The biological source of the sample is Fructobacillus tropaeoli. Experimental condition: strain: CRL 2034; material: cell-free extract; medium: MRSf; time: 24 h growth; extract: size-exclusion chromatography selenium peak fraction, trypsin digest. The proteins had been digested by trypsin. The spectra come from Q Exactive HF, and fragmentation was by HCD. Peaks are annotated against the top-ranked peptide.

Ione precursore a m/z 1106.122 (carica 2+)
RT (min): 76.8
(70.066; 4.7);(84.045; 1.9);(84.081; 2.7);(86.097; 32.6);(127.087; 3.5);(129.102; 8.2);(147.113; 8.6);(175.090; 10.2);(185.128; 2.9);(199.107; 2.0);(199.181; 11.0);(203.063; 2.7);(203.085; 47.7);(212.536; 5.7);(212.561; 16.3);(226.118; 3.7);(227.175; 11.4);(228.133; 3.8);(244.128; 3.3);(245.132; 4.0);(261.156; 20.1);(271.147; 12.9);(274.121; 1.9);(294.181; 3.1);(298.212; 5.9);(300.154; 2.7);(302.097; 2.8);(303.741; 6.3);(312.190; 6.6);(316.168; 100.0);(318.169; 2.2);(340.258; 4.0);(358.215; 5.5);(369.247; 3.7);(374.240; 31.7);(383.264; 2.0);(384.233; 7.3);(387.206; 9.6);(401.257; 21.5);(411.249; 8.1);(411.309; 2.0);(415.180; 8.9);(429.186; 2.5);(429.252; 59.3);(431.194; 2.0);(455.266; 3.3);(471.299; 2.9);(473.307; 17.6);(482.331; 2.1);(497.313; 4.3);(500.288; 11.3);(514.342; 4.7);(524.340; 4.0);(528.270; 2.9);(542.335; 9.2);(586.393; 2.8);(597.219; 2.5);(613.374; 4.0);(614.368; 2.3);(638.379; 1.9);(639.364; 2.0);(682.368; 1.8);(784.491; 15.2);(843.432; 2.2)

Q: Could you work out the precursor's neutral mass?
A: (m/z − 1.00728) × 2 = 2210.229 Da.

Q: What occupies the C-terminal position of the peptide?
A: Lysine (K)

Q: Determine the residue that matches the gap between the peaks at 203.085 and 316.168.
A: That is a gap of 113.083, so it matches leucine or isoleucine (L/I) (residue mass 113.084).

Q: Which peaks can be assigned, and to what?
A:
147.113,y1+ +K
261.156,y2+ +N
374.240,y3+ +L
473.307,y4+ +V
586.393,y5+ +L
784.491,y7+ +PT
203.085,b2+ +AM
316.168,b3+ +L
429.252,b4+ +I
542.335,b5+ +I
613.374,b6+ +A
843.432,b8+ +DD
129.102,y1-H2O+
244.128,y2-NH3+
175.090,a2+
401.257,a4+
514.342,a5+
185.128,IA internal
199.107,PT internal
199.181,LI-CO internal
227.175,LI internal
228.133,LN internal
245.132,ML internal
294.181,LPT-H2O internal
298.212,IIA internal
300.154,IAD internal
302.097,ADD internal
312.190,LPT internal
340.258,LII internal
358.215,MLI internal
415.180,IADD internal
471.299,MLII internal
524.340,PTLVL internal
70.066,P immonium
84.045,E-H2O immonium
84.081,K-NH3 immonium
86.097,L/I immonium

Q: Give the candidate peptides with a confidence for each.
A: AMLIIADDITGEALPTLVLNK, probability 99%

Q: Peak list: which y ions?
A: y1, y2, y3, y4, y5 and y7.

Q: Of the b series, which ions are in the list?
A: b2, b3, b4, b5, b6 and b8.